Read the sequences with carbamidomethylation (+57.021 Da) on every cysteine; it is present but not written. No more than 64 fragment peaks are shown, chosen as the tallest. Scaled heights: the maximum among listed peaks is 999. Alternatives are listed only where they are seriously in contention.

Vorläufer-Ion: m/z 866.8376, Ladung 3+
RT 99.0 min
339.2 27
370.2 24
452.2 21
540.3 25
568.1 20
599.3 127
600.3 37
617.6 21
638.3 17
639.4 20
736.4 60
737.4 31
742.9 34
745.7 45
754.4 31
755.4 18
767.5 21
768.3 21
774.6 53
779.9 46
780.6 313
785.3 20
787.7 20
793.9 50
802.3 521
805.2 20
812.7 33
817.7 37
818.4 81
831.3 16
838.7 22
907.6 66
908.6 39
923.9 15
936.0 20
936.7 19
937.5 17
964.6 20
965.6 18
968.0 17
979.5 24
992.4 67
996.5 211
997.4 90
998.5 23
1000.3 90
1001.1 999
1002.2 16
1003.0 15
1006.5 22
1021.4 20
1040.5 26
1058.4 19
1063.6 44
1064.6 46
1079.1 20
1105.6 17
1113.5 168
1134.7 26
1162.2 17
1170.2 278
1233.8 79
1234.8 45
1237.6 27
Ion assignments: y5 at 599.3, y5 isotope at 600.3, b12++ at 617.6, b14++ at 745.7, b7 at 754.4, b7 isotope at 755.4, y7-H2O at 767.5, b22+++ at 780.6, y7 at 785.3, b15++ at 802.3, y15++ at 818.4, b17++ at 907.6, y9-NH3 at 979.5, y9 at 996.5, y9 isotope at 997.4, b19++ at 1001.1, b10 at 1063.6, b21++ at 1113.5, b11 at 1134.7, b12 at 1233.8, b12 isotope at 1234.8, y11 at 1237.6
ID: GVLRINTPIVAVKQLPNGEPQIIE
Estimated confidence: 99%
Elemental formula: C117H200N32O34 | Monoisotopic mass: 2597.4905 Da | Intensity explained: 68% | Cleavages seen: 12 of 23 | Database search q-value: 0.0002 | From protein: Eukaryotic translation initiation factor 5B (SPAC56F8.03, Q10251) | Species: Schizosaccharomyces pombe | Observed mass: 2597.491 Da | Stretches of unproven order: G1-T7, P8-I9, P16-N17, G18-E19, P20-Q21, I23-E24

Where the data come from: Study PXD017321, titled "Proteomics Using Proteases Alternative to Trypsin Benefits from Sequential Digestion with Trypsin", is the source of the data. Sample species: Schizosaccharomyces pombe OY26. Note that the data were acquired on LTQ Orbitrap Elite with CID fragmentation. Expect fragment mass errors of up to 0.5 m/z.